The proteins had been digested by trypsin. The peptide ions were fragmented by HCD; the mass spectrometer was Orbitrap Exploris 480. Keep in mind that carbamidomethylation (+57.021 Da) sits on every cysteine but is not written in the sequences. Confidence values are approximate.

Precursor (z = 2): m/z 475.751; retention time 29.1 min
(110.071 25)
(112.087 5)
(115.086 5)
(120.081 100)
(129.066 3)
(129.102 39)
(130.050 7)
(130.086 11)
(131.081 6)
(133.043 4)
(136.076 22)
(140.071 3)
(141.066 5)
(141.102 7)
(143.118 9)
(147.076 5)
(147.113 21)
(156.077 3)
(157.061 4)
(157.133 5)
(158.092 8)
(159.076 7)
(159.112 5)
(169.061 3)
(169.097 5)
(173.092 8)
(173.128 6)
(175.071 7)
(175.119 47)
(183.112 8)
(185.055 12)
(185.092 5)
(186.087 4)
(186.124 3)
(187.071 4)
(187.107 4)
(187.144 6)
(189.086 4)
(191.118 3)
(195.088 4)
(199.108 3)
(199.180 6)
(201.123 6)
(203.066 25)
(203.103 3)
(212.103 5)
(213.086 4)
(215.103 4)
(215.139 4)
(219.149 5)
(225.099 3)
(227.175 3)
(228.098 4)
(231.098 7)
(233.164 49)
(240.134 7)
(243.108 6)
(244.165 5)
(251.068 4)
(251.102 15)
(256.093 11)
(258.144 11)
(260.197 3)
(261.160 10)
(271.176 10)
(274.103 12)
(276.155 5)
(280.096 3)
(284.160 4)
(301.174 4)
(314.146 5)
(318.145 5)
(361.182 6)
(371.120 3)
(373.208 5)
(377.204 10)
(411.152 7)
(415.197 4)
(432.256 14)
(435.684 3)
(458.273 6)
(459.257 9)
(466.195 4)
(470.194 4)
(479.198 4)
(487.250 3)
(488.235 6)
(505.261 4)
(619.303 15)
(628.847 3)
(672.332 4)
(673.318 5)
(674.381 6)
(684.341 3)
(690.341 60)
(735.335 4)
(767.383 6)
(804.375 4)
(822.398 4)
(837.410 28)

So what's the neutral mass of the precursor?
Mass (neutral) 949.487 Da, computed as (m/z − 1.00728) × 2.

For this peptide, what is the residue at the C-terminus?
Lysine, symbol K.

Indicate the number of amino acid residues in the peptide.
It contains 8 residues.

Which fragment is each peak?
mz,ion
120.08,imm. F
129.10,y1-H2O
130.09,y1-NH3
147.11,y1
233.16,a2
258.14,y2-H2O
261.16,b2
276.16,y2
314.15,int ANQ
377.20,y3
487.25,y4-H2O
488.24,y4-NH3
505.26,y4
619.30,y5
672.33,y6-H2O
673.32,y6-NH3
690.34,y6
837.41,y7

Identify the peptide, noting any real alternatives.
LFANQTEK, 0.99

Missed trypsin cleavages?
Count: 0.

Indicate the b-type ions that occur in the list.
b2.

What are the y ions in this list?
y1, y2, y3, y4, y5, y6 and y7.